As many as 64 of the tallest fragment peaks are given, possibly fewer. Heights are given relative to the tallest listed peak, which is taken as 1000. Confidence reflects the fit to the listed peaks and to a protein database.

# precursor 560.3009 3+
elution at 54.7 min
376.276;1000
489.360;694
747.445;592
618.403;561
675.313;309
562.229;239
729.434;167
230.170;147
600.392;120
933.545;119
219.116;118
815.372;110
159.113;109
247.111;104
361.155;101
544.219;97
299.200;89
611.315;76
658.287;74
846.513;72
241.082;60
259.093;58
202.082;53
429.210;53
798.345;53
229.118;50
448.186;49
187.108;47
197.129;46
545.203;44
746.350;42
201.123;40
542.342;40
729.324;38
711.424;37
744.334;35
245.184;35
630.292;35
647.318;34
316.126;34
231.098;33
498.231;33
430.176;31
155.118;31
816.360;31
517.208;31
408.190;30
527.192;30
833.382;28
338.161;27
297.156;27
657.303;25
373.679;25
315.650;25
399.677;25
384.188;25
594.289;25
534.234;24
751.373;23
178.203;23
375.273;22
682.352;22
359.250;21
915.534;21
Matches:
1) M[Oxidation]VNSNLASVEELK[TMT6plex]	0.99
PTMs: oxidation on M1 and a TMT 6/10/11-plex tag on K13
Molecular formula: C68[13C]4H124N17[15N]O25S
Precursor mass error: -0.1 ppm
Bond coverage: 11 of 12
Observed mass: 1677.881 Da
Peak identities:
376.276;1000 <y1>
489.360;694 <y2>
747.445;592 <y4>
618.403;561 <y3>
675.313;309 <b6>
562.229;239 <b5>
729.434;167 <y4-H2O>
230.170;147 <whole tag>
600.392;120 <y3-H2O>
933.545;119 <y6>
219.116;118 <a2>
815.372;110 <b8-H2O>
159.113;109 <internal-SV-CO>
247.111;104 <b2>
361.155;101 <b3>
544.219;97 <b5-H2O>
299.200;89 <?>
611.315;76 <b6-CH4SO>
658.287;74 <b6-NH3>
846.513;72 <y5>
241.082;60 <internal-EE-H2O>
259.093;58 <internal-EE>
202.082;53 <internal-NS>
429.210;53 <internal-NSNL>
798.345;53 <?>
229.118;50 <internal-VE>
448.186;49 <b4>
187.108;47 <internal-SV>
197.129;46 <?>
545.203;44 <b5-NH3>
746.350;42 <b7>
201.123;40 <internal-VE-CO>
542.342;40 <?>
729.324;38 <b7-NH3>
711.424;37 <?>
744.334;35 <?>
245.184;35 <y2++>
630.292;35 <?>
647.318;34 <a6>
316.126;34 <internal-NSN>
231.098;33 <internal-EE-CO>
498.231;33 <b5-CH4SO>
430.176;31 <b4-H2O>
155.118;31 <?>
816.360;31 <b8-NH3>
517.208;31 <?>
408.190;30 <?>
527.192;30 <?>
833.382;28 <b8>
338.161;27 <?>
297.156;27 <b3-CH4SO>
657.303;25 <b6-H2O>
373.679;25 <?>
315.650;25 <?>
399.677;25 <?>
384.188;25 <b4-CH4SO>
594.289;25 <?>
534.234;24 <a5>
751.373;23 <?>
178.203;23 <?>
375.273;22 <?>
682.352;22 <b7-CH4SO>
359.250;21 <y1-NH3>
915.534;21 <y6-H2O>

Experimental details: Sample organism: Mus musculus. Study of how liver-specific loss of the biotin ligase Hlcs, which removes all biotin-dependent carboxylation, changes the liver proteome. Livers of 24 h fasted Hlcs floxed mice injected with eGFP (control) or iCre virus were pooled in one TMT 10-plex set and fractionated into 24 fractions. Sample details: run type: fraction series; material: liver; genotype: Hlcs floxed; time: 24 h fasted; tmt mix: eGFP-injected control and iCre-injected Hlcs liver knockout; fraction: 23. Proteins were digested with trypsin. Precursors were fragmented using HCD; instrument: Orbitrap Fusion Lumos.